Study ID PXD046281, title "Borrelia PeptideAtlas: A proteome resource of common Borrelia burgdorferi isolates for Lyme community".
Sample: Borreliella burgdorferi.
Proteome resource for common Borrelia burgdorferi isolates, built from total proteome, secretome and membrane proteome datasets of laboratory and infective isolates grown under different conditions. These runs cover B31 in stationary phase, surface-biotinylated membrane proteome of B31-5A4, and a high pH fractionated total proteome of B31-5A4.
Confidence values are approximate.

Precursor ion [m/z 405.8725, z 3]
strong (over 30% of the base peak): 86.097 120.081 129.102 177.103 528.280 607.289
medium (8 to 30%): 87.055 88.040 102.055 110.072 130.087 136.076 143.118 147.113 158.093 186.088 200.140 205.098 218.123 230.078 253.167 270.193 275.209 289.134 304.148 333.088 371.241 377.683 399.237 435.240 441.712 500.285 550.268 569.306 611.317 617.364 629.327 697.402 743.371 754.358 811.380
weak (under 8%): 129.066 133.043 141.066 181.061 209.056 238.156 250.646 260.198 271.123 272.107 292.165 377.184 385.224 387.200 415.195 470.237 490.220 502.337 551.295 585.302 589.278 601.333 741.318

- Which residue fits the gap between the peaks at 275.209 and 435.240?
  With a residue mass of 160.031, cysteine (C) with carbamidomethylation matches the gap of 160.031.

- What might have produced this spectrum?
  VWVSHGN(deam)C(cam)KK (probable)

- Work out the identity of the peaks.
  607.289 = y5; 129.102 = y1-H2O; 147.113 = y1; 435.240 = y3; 275.209 = y2; 130.087 = y1-NH3; 304.148 = y5++; 218.123 = y3++; 333.088 = GN(deam)C(cam) internal; 550.268 = y4; 110.072 = Imm-H; 133.043 = Imm-C(cam); 385.224 = b3

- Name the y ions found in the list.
  y1, y2, y3, y4 and y5.

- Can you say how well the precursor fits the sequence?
  That is an error of +7.4 ppm, since the calculated m/z is 405.8695.